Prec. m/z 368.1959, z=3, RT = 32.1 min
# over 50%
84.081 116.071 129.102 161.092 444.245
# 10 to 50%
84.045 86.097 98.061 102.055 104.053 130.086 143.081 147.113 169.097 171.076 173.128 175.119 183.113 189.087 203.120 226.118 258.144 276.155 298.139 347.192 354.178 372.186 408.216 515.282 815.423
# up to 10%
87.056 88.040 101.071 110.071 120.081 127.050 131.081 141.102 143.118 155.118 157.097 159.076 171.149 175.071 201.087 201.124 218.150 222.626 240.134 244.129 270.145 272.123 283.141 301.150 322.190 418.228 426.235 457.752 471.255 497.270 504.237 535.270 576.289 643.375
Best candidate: STVGDKAPAEK
Assignment confidence: near certain
Monoisotopic mass: 1101.5666 Da
Precursor error: -0.7 ppm
Intensity explained: 57%
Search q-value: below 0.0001
Neutral mass: 1101.566 Da
Explained peaks: y1-H2O 129.10, Imm-K-NH3 84.08, y4 444.25, a2 161.09, y1 147.11, b2 189.09, y1-NH3 130.09, y5 515.28, y5^2 258.14, internal PAE 298.14, y2 276.16, y8 815.42, y8^2 408.22, Imm-E 102.06, y3 347.19, internal GDKA 372.19, b2-H2O 171.08, Imm-E-H2O 84.05, internal APA 240.13, y6 643.38, y4^2 222.63, b3-H2O 270.15, y4-H2O 426.24, y9^2 457.75, y6^2 322.19, Imm-D 88.04, y5-H2O 497.27, internal GDK 301.15, internal VGD 272.12

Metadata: This sample is of Glycine max origin. Conditions of this sample: material: leaf; setting: growth chamber, vermiculite; time: 28 days after planting. Digest: trypsin. MS used: Q Exactive HF.